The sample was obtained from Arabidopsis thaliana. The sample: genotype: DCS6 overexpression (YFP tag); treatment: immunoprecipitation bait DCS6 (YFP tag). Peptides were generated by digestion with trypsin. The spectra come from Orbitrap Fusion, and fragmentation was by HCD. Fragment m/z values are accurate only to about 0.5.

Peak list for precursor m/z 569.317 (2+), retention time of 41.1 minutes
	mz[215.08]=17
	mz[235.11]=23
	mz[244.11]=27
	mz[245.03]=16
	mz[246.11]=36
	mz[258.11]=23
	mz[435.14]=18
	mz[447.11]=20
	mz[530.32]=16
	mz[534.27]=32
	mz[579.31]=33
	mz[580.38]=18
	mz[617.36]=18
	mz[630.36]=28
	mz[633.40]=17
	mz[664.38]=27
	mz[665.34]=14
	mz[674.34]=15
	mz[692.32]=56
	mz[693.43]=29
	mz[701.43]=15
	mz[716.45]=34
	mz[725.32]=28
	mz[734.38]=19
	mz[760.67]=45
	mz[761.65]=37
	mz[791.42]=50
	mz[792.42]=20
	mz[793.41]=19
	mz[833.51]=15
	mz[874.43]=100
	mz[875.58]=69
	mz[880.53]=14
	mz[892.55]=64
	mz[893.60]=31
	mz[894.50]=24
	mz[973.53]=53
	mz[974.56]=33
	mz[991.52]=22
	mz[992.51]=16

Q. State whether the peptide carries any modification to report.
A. Nope.

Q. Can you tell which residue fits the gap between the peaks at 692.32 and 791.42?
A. Between the peaks lies a gap of 99.10, matching valine (V), for which the residue mass is 99.07.

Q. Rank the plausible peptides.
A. SAVSPHIVTVQ (0.99)

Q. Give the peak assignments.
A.
m/z 246.11: y2
m/z 258.11: b3
m/z 579.31: b6
m/z 664.38: a7
m/z 674.34: b7-H2O
m/z 692.32: b7
m/z 693.43: b7 iso1
m/z 791.42: b8
m/z 792.42: b8 iso1
m/z 793.41: y7
m/z 874.43: b9-H2O
m/z 875.58: b9-H2O iso1
m/z 880.53: y8
m/z 892.55: b9
m/z 893.60: b9 iso1
m/z 973.53: b10-H2O
m/z 974.56: b10-H2O iso1
m/z 991.52: b10
m/z 992.51: b10 iso1